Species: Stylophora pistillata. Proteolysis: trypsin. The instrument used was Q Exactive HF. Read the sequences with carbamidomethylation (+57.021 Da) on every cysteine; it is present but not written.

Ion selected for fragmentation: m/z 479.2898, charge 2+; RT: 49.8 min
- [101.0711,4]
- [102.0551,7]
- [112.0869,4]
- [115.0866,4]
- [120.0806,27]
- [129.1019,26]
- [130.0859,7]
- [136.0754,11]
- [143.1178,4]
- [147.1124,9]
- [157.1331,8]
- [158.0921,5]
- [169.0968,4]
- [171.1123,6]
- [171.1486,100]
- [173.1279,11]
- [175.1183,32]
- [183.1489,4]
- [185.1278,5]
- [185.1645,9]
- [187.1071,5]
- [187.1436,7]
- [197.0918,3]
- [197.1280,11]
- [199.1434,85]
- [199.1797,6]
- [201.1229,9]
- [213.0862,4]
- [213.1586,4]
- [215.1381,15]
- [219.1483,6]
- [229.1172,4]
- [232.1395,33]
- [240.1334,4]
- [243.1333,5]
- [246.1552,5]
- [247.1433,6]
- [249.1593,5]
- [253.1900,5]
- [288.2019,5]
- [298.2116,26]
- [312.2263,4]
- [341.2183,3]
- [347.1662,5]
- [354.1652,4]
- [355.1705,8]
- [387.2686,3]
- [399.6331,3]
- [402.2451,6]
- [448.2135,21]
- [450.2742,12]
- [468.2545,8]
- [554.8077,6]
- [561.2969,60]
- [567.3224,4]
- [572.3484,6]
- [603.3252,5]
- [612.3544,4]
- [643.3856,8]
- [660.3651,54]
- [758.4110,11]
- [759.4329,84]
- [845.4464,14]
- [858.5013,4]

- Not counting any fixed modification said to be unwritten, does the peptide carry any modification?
  No, none.

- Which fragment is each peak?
  175.1183 y1
232.1395 y2
347.1662 y3
448.2135 y4
561.2969 y5
660.3651 y6
759.4329 y7
858.5013 y8
199.1434 b2
298.2116 b3
158.0921 y1-NH3
171.1486 a2
185.1645 internal VI-CO
187.1436 internal IT-CO
197.1280 internal IT-H2O
213.1586 internal VI
215.1381 internal IT
312.2263 internal VVI
112.0869 imm R-NH3

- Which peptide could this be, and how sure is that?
  VVVVITDGR, probability 99%

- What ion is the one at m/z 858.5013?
  Peak m/z 858.5013 -> y8: the last 8 residues (VVVITDGR), charge 1+.